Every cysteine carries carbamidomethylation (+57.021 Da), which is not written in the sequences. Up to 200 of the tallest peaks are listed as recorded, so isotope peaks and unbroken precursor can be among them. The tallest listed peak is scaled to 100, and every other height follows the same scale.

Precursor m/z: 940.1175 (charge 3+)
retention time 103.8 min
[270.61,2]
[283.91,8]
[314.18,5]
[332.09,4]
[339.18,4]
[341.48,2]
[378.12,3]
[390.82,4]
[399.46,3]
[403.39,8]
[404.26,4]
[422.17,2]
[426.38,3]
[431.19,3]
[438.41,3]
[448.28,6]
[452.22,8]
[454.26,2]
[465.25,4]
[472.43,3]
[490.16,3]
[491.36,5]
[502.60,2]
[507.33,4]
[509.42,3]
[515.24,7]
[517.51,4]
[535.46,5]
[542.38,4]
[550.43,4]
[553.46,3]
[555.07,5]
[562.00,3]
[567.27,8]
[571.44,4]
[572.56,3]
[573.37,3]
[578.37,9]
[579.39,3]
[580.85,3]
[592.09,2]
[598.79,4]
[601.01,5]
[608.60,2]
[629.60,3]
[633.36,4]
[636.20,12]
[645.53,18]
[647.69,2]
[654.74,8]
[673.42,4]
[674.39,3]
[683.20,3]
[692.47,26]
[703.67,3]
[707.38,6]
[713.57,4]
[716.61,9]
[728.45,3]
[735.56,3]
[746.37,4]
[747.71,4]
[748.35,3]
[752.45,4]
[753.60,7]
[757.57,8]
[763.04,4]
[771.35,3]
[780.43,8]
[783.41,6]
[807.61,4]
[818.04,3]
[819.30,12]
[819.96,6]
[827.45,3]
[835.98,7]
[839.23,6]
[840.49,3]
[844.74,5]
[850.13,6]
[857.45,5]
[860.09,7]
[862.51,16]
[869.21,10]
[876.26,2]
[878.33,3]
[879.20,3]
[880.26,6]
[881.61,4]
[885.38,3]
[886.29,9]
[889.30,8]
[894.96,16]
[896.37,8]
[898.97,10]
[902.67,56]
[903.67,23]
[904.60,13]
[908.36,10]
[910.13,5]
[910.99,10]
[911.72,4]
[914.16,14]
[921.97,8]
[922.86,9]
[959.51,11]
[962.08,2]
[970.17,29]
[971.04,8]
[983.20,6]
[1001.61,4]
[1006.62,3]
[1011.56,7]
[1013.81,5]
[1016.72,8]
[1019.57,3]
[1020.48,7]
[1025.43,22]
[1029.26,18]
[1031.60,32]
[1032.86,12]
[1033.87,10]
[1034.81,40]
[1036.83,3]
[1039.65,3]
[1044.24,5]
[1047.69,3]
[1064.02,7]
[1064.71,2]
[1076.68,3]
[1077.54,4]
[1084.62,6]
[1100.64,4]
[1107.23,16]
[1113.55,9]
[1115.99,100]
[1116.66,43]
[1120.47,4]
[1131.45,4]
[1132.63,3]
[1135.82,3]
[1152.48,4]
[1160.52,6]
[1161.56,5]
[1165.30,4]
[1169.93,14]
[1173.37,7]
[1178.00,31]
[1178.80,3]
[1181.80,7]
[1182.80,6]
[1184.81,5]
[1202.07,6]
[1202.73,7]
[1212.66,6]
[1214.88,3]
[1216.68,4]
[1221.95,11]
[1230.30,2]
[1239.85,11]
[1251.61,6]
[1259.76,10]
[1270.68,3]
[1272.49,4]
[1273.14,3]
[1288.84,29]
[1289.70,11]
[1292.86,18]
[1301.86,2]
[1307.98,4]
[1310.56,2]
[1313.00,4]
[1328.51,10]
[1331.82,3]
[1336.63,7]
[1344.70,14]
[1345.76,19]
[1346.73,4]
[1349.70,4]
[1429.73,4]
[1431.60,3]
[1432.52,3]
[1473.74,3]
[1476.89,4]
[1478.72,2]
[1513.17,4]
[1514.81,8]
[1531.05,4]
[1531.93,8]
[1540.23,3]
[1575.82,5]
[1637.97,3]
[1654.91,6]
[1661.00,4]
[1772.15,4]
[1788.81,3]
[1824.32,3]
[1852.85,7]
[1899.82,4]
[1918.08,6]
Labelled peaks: y4 465.25 | y5 578.37 | y6 692.47 | y8 902.67 | y9 1031.60 | y11 1288.84 | y14 1637.97 | y15^2 869.21 | y17^2 970.17 | y19^2 1115.99 | b7 752.45 | b12 1344.70 | b13^2 716.61 | b21^2 1178.00 | y11-H2O 1270.68 | b6-H2O 571.44 | b8-H2O 862.51 | b4 or y7^2 403.39 | y5 iso1 579.39 | y8 iso1 903.67 | y11 iso1 1289.70
Proposed sequence: STITSVYQN[Deamidated]SVYSVQEEPLNLSCAK, 80%; else STITSVYQNSVYSVQ[Deamidated]EEPLNLSCAK, 10%
From protein: Zinc finger E-box-binding homeobox 1 (ZEB1, P37275) | Residues: 750-774 | Protein's organism: Homo sapiens | Measured neutral mass: 2817.331 Da

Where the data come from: The sample material stems from Homo sapiens. Sample conditions: strain: CAL-51; material: cell lysate immunoprecipitate; health: breast carcinoma; treatment: control IgG; extract: SDS-PAGE gel band above 170 kDa. Proteolysis: trypsin. Acquired on LTQ Orbitrap Elite. Fragment tolerance: 0.5 m/z.